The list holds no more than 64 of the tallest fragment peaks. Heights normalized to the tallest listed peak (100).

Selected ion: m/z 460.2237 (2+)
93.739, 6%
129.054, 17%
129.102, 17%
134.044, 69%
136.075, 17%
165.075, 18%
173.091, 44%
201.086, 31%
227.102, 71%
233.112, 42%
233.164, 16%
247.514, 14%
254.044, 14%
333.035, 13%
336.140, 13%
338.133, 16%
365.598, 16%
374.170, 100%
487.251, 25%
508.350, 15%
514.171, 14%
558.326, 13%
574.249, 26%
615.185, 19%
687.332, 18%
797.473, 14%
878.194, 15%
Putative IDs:
#1 AEPEFIVD (0.98)
PTMs: none | Chemical formula: C42H62N8O15 | Calculated monoisotopic mass: 918.4335 Da | Bond coverage: 4 of 7 | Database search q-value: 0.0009 | Protein match: OsmC-like protein (MSMEG_0552, A0QPX5) | Protein positions: 157-164 | Neutral mass: 918.433 Da
Peak identities:
- 134.04: y1
- 173.09: a2
- 201.09: b2
- 233.11: y2
- 374.17: internal PEF
- 487.25: internal PEFI
- 574.25: b5
- 687.33: b6

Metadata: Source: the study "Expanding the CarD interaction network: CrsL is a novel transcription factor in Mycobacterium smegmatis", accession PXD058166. The specimen is from Mycolicibacterium smegmatis. Recorded for this sample: material: cells; genotype: CarD-FLAG; treatment: anhydrotetracycline induction; dose: 1 ng/mL anhydrotetracycline; time: stationary phase (24 h); medium: Middlebrook 7H9 with 0.2% glycerol and 0.05% Tween 80; extract: anti-FLAG immunoprecipitation eluate. Cleavage enzyme: trypsin. The instrument in this experiment was Orbitrap Fusion Lumos; ions were fragmented by HCD.